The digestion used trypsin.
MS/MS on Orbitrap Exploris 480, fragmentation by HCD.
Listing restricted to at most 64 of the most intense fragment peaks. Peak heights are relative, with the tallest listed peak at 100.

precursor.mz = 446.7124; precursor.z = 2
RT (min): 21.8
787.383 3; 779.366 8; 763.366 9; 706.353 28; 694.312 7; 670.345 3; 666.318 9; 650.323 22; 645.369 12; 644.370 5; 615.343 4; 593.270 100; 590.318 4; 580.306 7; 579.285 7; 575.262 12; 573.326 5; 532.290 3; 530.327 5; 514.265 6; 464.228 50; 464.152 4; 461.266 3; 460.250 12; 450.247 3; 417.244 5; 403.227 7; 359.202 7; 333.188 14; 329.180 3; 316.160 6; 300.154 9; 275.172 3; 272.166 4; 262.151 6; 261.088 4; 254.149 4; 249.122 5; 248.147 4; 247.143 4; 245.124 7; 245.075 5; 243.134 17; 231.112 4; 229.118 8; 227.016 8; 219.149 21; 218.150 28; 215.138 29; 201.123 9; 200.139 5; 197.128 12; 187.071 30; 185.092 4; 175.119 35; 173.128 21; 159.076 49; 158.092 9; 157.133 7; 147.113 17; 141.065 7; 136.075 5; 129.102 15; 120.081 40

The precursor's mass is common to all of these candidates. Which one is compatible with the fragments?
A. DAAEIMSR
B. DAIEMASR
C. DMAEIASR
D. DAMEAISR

Option B, DAIEMASR. Matched b and y ions: 4 for A, 8 for B, 3 for C and 4 for D.

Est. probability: 0.99
Marked peaks:
y1-NH3 158.092
a2 159.076
y1 175.119
b2 187.071
IE-CO internal 215.138
IE internal 243.134
y2-NH3 245.124
EM internal 261.088
y2 262.151
b3 300.154
y3-NH3 316.160
y3 333.188
y4 464.228
y5-H2O 575.262
y5 593.270
y6 706.353